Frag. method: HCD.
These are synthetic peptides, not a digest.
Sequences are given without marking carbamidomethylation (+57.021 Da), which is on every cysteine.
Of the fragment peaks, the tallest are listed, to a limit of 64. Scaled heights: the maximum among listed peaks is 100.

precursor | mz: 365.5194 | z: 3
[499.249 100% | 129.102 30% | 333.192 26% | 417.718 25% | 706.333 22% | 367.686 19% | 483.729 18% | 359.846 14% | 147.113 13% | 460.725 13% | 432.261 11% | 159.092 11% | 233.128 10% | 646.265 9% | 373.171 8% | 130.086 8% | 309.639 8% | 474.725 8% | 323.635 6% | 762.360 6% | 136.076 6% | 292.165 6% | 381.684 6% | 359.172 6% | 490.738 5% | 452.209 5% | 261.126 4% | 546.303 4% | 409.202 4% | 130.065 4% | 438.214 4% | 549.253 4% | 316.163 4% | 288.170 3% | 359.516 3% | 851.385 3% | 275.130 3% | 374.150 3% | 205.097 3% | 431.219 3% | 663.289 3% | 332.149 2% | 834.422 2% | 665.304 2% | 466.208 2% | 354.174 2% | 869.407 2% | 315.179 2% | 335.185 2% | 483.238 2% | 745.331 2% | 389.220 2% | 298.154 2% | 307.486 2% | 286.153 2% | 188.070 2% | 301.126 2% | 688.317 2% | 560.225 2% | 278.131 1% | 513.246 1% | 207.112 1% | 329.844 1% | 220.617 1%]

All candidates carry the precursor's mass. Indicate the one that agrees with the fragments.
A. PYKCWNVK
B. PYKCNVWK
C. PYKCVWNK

Result: B, PYKCNVWK.

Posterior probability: 99%
Labelled peaks:
147.113  y1
333.192  y2
432.261  y3
546.303  y4
706.333  y5
834.422  y6
417.718  y6^2+
499.249  y7^2+
261.126  b2
389.220  b3
549.253  b4
275.130  b4^2+
663.289  b5
332.149  b5^2+
762.360  b6
381.684  b6^2+
474.725  b7^2+
129.102  y1-H2O
130.086  y1-NH3
315.179  y2-H2O
316.163  y2-NH3
409.202  y6-NH3^2+
490.738  y7-NH3^2+
646.265  b5-NH3
323.635  b5-NH3^2+
745.331  b6-NH3
373.171  b6-NH3^2+
466.208  b7-NH3^2+
233.128  a2
359.516  precursor-H2O^3+
359.846  precursor-NH3^3+
286.153  int VW
292.165  int YK
374.150  int CNV
560.225  int CNVW
136.076  immonium Y
159.092  immonium W